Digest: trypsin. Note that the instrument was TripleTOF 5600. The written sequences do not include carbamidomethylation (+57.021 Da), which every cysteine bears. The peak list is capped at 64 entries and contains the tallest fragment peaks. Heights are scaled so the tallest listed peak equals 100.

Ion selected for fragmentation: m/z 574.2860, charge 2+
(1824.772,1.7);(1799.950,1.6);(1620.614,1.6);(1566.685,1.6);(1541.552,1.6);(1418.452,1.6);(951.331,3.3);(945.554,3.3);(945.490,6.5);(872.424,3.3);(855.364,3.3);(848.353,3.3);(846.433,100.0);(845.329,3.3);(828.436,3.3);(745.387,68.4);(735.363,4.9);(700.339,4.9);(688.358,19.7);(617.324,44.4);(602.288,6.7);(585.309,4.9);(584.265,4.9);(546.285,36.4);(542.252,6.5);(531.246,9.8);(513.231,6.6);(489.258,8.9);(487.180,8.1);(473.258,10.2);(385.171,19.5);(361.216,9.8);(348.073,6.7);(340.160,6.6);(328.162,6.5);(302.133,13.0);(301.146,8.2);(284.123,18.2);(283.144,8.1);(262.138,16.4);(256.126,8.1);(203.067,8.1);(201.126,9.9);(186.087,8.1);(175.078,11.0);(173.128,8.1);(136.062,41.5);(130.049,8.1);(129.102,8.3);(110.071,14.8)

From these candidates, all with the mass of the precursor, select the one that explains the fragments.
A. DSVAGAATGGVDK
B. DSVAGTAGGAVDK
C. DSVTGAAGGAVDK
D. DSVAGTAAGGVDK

Result: C, DSVTGAAGGAVDK. b and y ions that find a matching peak: 6 for A, 11 for B, 13 for C and 10 for D.

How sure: very likely
Ions assigned: 129.102 y1-H2O, 186.087 int. AGG, 203.067 b2, 262.138 y2, 284.123 b3-H2O, 302.133 b3, 385.171 b4-H2O, 473.258 y11²⁺, 489.258 y5, 513.231 b6-H2O, 531.246 b6, 546.285 y6, 584.265 b7-H2O, 602.288 b7, 617.324 y7, 688.358 y8, 745.387 y9, 828.436 y10-H2O, 846.433 y10, 945.490 y11